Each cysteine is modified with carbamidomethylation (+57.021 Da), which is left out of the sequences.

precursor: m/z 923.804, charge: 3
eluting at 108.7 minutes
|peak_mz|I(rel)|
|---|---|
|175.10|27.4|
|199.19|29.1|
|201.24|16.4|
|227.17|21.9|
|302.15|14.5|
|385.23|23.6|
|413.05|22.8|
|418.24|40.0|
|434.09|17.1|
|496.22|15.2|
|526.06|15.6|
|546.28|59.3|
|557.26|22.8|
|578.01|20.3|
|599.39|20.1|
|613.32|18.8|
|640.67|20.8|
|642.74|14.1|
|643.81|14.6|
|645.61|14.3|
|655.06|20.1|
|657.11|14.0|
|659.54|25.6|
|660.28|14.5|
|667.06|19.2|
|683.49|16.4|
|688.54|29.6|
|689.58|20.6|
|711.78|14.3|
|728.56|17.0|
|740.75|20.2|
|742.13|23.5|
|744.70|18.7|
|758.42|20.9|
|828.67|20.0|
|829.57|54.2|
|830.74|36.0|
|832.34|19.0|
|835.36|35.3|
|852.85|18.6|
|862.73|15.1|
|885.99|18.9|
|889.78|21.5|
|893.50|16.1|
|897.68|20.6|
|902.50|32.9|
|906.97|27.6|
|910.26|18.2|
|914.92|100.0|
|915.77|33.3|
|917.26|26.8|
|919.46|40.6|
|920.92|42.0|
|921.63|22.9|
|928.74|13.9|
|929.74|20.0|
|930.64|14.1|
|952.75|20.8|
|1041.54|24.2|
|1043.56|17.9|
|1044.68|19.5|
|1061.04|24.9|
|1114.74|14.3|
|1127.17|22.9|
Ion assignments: 175.10 y1 | 418.24 y3 | 546.28 y4 | 758.42 y6 | 829.57 y7 | 1043.56 y9 | 1114.74 y10 | 227.17 b2 | 613.32 b6 | 1041.54 b10 | 828.67 b16(2+) | 921.63 b18(2+) | 199.19 a2 | 830.74 y7+i
Suggested sequence: IIATVDDLEALAEDDAADVAVLQGWR
Confidence: high
Next best: none in contention
Elemental formula: C121H193N31O43
Bond coverage: 11 of 25
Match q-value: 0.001
Source protein: Ribonuclease D (rnd, A0A2N9AQ72)
Neutral mass: 2768.390 Da

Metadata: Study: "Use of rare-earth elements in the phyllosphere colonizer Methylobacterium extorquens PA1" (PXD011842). The analysed material came from Methylorubrum extorquens PA1. Sample conditions: strain: PA1; material: bacterial cells. Cleaved with trypsin. For these measurements the instrument was Orbitrap Fusion and fragmentation was done by HCD. Fragment masses are of low resolution, good to about 0.5 m/z.